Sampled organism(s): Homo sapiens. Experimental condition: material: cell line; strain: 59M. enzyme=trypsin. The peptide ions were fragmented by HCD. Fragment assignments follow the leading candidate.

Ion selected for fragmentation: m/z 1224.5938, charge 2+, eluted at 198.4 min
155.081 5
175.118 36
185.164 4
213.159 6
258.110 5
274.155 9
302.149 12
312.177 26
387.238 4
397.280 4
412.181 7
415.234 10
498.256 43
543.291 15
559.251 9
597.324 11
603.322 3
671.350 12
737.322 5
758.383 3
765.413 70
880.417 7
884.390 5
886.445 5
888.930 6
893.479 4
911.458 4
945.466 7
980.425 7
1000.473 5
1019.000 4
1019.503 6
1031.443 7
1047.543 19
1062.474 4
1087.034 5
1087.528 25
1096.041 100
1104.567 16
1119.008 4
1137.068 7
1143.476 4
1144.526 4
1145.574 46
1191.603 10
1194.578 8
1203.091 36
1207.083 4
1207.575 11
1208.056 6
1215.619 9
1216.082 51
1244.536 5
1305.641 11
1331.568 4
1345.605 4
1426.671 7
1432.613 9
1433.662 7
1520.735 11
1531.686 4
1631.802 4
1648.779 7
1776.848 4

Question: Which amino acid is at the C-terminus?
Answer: R (arginine).

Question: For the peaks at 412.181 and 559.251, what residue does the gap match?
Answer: A residue mass of 147.068, that of phenylalanine (F), matches the observed gap of 147.070.

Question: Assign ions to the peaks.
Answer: [(175.12, "y1+ +R"), (312.18, "y2+ +H"), (498.26, "y3+ +W"), (597.32, "y4+ +V"), (765.41, "y6+ +PA"), (893.48, "y7+ +Q"), (1047.54, "y9+ +PG"), (1104.57, "y10+ +G"), (1191.60, "y11+ +S"), (1305.64, "y12+ +N"), (1520.74, "y14+ +SQ"), (1648.78, "y15+ +Q"), (1776.85, "y16+ +Q"), (888.93, "y16++"), (945.47, "y17++ +L"), (1019.00, "y18++ +F"), (1096.04, "y20++ +PG"), (1145.57, "y21++ +V"), (258.11, "b2+ +(carb)-DV"), (412.18, "b4+ +PG"), (559.25, "b5+ +F"), (1087.53, "y10-NH3+"), (880.42, "y16-NH3++"), (1087.03, "y20-H2O++"), (1137.07, "y21-NH3++"), (1216.08, "precursor-NH3++"), (155.08, "internal-PG"), (302.15, "internal-PGF"), (415.23, "internal-PGFL"), (543.29, "internal-PGFLQ"), (671.35, "internal-PGFLQQ"), (1019.50, "y18++ 13C")]

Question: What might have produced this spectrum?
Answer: (carb)-DVPGFLQQSQNSGPGQPAVWHR (99%)

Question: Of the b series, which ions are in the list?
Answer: b2, b4 and b5.

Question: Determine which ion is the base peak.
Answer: Assignment for m/z 1096.041: y20++, i.e. the last 20 residues (PGFLQQSQNSGPGQPAVWHR), charge 2+.

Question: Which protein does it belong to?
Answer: 26S proteasome non-ATPase regulatory subunit 13 (PSMD13, Q9UNM6), residues 3 to 24.

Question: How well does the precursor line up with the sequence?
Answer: Theoretical m/z 1224.5938; mass error 0.0 ppm.